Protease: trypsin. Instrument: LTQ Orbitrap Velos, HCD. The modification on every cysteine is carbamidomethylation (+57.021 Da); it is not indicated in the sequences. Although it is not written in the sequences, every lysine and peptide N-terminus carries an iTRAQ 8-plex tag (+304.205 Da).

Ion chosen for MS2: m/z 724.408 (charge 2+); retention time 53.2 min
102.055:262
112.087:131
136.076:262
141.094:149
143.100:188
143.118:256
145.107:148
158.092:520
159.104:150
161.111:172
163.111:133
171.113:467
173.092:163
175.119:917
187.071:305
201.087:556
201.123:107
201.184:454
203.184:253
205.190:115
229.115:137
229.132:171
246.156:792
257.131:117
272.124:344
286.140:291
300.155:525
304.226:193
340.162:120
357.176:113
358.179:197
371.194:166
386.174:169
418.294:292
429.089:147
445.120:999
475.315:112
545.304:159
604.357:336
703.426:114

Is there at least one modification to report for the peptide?
No, nothing to report.

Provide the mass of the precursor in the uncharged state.
From (m/z − 1.00728) × 2 we get 1446.801 Da.

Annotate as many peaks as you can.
{"y1": 175.119, "y2": 246.156, "int(EVA)": 300.155, "y1-NH3": 158.092, "int(AEA)": 272.124, "b3": 604.357, "b1": 418.294, "int(GEV)": 286.140, "imm E": 102.055, "y2-NH3": 229.132, "int(VAEA)": 371.194, "y5": 545.304, "imm R-NH3": 112.087, "b4": 703.426, "int(GEVA)": 357.176, "b2": 475.315}

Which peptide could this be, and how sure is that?
LGEVAEAVEAR (0.99)

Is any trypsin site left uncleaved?
Missed cleavages: none.

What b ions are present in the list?
b1, b2, b3 and b4.